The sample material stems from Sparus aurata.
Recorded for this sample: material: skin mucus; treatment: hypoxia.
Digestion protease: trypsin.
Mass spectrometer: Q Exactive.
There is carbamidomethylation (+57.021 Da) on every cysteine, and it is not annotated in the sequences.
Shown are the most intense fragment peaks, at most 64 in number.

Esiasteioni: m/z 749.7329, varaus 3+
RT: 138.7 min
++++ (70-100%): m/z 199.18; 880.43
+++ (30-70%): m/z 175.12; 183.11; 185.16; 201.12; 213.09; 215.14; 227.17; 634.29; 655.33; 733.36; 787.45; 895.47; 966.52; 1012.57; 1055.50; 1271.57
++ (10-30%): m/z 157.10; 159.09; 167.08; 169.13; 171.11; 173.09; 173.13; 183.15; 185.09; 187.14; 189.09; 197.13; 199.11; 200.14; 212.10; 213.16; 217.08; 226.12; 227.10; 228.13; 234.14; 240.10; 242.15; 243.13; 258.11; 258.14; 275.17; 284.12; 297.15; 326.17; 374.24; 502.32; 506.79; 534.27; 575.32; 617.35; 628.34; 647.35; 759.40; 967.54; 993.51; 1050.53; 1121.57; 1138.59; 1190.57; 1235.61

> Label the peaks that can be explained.
y4 = 502.32, y5 = 617.35, y7 = 787.45, y9 = 1012.57, y9++ = 506.79, b5 = 634.29, b6 = 733.36, b7 = 880.43, b8 = 993.51, b9 = 1050.53, b10 = 1121.57, b11 = 1235.61, y2-H2O = 258.14, internal IGA = 242.15, internal PQA = 297.15

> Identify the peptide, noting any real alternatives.
RNFTDVFIGANPQAVDLLEK (99%)